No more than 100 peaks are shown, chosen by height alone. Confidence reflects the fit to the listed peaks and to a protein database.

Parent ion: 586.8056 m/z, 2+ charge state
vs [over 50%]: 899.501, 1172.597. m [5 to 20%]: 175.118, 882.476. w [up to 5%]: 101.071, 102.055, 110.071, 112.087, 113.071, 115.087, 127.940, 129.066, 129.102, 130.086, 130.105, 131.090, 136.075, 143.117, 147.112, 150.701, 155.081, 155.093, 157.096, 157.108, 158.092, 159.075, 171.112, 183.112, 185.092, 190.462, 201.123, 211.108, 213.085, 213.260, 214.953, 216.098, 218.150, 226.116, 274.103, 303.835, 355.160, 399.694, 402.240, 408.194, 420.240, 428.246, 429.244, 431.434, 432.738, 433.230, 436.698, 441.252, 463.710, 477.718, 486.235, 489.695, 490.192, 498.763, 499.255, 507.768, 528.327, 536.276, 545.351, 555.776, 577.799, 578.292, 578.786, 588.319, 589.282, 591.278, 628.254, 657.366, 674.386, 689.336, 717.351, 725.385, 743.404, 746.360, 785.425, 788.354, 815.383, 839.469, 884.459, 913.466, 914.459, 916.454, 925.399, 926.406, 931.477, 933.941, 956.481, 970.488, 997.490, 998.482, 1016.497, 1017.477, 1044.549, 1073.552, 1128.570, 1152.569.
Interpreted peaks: 101.071 -> imm. Q, 102.055 -> imm. E, 112.087 -> imm. R-NH3, 157.108 -> y1-H2O, 158.092 -> y1-NH3, 159.075 -> b2, 175.118 -> y1, 185.092 -> int(DP-CO), 213.085 -> int(DP), 226.116 -> int(PQ), 274.103 -> b3, 355.160 -> int(PQE), 441.252 -> y7-H2O 2+, 498.763 -> y8-H2O 2+, 499.255 -> y8-NH3 2+, 507.768 -> y8 2+, 528.327 -> y4-NH3, 536.276 -> y9 2+, 545.351 -> y4, 577.799 -> precursor-H2O 2+, 578.292 -> precursor-NH3 2+, 628.254 -> b6, 657.366 -> y5-NH3, 674.386 -> y5, 725.385 -> int(PQETLR), 785.425 -> y6-NH3, 882.476 -> y7-NH3, 899.501 -> y7, 970.488 -> a9, 997.490 -> y8-NH3, 998.482 -> b9, 1172.597 -> precursor
Peptide: TGDPQETLRR (0.90)
Molecular formula: C47H81N17O18
Calculated monoisotopic mass: 1171.5945 Da
Share of listed intensity explained: 85%
Bonds covered: 6 of 9
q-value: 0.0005
Precursor neutral mass: 1171.597 Da
Order taken from the database: P4-Q5, T7-R9

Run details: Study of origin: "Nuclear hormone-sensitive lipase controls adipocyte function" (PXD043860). Origin (species): Homo sapiens. Protease for the digest: trypsin. The data come from Q Exactive. Charge deconvolution was applied to those fragments whose charge was readable.